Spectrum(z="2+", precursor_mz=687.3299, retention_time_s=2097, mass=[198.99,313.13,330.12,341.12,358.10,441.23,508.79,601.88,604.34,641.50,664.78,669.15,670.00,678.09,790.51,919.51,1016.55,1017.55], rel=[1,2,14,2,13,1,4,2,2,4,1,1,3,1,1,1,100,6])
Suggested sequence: (cam)-NWPESVYFFK
Match confidence: 80%
Observed mass: 1372.645 Da
Peak annotations:
1016.55  y8
330.12  a2
358.10  b2
1017.55  y8 M+1
508.79  y8^2+
601.88  y9^2+
604.34  y4
341.12  b2-NH3
919.51  y7
441.23  y3

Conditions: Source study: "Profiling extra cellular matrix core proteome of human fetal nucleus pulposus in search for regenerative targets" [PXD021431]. The sample was sourced from Homo sapiens. Recorded for this sample: material: nucleus pulposus tissue; extract: total protein (RIPA and 2% SDS), SDS-PAGE pre-fractionated. Protein cleavage by trypsin. Fragmentation by CID; spectra measured on LTQ Orbitrap Velos. Expect fragment mass errors of up to 0.5 m/z.